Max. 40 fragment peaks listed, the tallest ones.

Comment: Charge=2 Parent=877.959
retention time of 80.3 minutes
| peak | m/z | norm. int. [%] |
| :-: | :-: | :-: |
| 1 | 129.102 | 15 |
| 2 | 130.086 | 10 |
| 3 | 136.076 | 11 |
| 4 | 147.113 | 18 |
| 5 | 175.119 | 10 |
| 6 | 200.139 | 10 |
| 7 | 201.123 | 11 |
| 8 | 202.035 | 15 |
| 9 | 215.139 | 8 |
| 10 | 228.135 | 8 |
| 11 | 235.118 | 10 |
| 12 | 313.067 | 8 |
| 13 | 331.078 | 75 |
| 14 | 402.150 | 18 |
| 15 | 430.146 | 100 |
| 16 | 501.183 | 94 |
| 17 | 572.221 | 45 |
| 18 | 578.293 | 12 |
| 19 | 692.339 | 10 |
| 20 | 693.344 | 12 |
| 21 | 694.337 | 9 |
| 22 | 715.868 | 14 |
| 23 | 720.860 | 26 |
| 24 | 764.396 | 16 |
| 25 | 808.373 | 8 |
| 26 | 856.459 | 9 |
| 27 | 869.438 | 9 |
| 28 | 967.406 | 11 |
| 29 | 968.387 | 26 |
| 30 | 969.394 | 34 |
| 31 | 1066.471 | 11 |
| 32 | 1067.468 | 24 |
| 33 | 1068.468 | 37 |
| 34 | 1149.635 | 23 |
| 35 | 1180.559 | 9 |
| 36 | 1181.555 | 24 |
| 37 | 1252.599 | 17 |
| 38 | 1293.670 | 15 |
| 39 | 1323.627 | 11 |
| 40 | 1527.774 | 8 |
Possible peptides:
1) QVPHGGTLINLFSEDK (0.90)
Explained intensity: 15%
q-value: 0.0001
Protein match: Sulfate adenylyltransferase (PANT1444_LOCUS11596, A0A7S0HQS1)
Measured neutral mass: 1753.903 Da
Stretches of unproven order: Q1-V2, G5-D15
Interpreted peaks: 147.113 y1 +K; 1293.670 y12; 715.868 y13^2+ +H; 1527.774 y14 +P; 764.396 y14^2+; 228.135 b2 +QV; 129.102 y1-18; 130.086 y1-17; 200.139 a2; 869.438 precursor-17^2+

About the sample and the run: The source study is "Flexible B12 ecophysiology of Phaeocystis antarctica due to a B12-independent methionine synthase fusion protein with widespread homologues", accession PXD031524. Taxon: Phaeocystis antarctica. Digestion was done with trypsin. Which instrument? Q Exactive.